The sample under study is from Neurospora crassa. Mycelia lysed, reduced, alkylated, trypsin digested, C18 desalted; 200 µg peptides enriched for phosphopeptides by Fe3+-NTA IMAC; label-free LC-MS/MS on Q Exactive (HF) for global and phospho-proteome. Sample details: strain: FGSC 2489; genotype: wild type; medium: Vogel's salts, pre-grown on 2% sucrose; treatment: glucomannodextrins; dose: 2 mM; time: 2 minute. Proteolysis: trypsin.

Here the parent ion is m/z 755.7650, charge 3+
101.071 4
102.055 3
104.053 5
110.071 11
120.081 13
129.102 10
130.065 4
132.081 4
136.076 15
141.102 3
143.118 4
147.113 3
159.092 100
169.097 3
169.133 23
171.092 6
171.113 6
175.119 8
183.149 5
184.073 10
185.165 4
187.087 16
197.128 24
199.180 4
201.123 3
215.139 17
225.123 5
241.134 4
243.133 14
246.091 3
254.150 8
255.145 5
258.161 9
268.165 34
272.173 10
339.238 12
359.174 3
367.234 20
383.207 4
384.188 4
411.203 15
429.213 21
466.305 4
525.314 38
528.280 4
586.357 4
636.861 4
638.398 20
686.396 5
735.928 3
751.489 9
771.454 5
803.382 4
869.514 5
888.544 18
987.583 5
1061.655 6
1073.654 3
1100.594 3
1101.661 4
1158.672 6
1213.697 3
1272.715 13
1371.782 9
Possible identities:
1. ELWVPVAVVNGNVHILPGVPR, probability 0.99
Monoisotopic mass: 2264.2794 Da
Bonds covered: 15 of 20
Stretches of unproven order: E1-L2, P5-V6, N12-V13, P17-V19
Fragment annotation: 159.092 (imm(W)); 525.314 (y(5)); 268.165 (internal-PVA); 197.128 (internal-VP); 169.133 (internal-VP-CO); 429.213 (b(3)); 367.234 (internal-VPVA); 638.398 (y(6)); 888.544 (y(8)); 215.139 (a(2)); 411.203 (b(3)-H2O); 243.133 (b(2)); 1272.715 (y(12)); 110.071 (imm(H)); 272.173 (y(2)); 1371.782 (y(13)); 751.489 (y(7)); 175.119 (y(1)); 254.150 (internal-PGV); 1158.672 (y(11)); 171.113 (internal-VA); 686.396 (y(13)++); 869.514 (y(17)++); 255.145 (y(2)-NH3); 771.454 (y(15)++); 225.123 (b(2)-H2O); 466.305 (internal-PVAVV); 1101.661 (y(10)); 143.118 (internal-VA-CO); 528.280 (b(4)); 636.861 (y(12)++); 383.207 (internal-WVP); 735.928 (y(14)++); 102.055 (a(1))